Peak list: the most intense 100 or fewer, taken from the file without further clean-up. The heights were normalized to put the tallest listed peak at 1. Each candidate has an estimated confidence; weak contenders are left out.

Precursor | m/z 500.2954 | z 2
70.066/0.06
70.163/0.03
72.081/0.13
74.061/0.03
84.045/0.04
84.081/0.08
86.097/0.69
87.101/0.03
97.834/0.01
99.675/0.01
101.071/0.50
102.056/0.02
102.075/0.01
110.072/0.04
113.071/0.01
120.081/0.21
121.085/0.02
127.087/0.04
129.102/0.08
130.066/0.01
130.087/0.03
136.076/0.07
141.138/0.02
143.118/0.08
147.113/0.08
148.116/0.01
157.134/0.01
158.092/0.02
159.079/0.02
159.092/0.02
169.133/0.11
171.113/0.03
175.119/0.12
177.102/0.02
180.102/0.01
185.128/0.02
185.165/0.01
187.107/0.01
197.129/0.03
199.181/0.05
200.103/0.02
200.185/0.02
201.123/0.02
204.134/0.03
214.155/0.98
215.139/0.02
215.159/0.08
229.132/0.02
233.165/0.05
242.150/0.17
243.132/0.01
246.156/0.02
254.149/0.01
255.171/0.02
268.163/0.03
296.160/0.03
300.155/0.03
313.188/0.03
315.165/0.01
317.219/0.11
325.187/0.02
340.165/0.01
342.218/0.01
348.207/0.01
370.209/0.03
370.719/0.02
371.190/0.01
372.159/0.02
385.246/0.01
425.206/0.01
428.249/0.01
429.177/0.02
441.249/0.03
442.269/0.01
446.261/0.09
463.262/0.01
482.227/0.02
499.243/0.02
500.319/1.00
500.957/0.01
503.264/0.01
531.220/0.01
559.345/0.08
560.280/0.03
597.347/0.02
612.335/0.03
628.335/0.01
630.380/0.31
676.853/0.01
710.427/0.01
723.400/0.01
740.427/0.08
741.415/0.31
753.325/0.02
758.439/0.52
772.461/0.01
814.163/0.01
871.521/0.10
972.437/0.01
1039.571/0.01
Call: [+57.0215]-ALQAIEGLK (moderate, 80%); alternatively anything else (very low, 20%)
Measured neutral mass: 998.576 Da
Explained peaks: 84.045 [immonium E-18], 84.081 [immonium K-17], 86.097 [immonium L/I], 87.101 [immonium L/I isotope], 101.071 [a1], 102.056 [immonium E], 102.075 [a1 isotope], 129.102 [y1-18], 130.087 [y1-17], 143.118 [int. GL-28], 147.113 [y1], 148.116 [y1 isotope], 157.134 [int. AI-28], 171.113 [int. GL], 185.128 [int. AI], 200.103 [int. QA], 214.155 [a2], 215.139 [int. IE-28], 215.159 [a2 isotope], 242.150 [b2], 243.132 [int. IE], 300.155 [int. IEG], 313.188 [int. LQA], 317.219 [y3], 370.209 [b3], 370.719 [y7-18^2+], 371.190 [int. AIEG], 428.249 [y4-18], 441.249 [b4], 446.261 [y4], 559.345 [y5], 630.380 [y6], 740.427 [y7-18], 741.415 [y7-17], 758.439 [y7], 871.521 [y8]

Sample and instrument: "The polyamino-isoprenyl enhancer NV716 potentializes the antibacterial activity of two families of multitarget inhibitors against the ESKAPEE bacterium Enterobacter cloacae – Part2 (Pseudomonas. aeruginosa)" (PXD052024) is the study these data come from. Sample origin: Pseudomonas aeruginosa BWHPSA046. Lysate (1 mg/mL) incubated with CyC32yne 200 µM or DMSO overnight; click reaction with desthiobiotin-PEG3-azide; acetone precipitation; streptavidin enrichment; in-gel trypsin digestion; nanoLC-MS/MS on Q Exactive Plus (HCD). Experimental condition: strain: PAO1; material: total cell lysate; extract: streptavidin enrichment of desthiobiotin-clicked proteins. The protease used was trypsin. Recorded on Q Exactive Plus. Note that fragments of known charge are reported as if singly charged.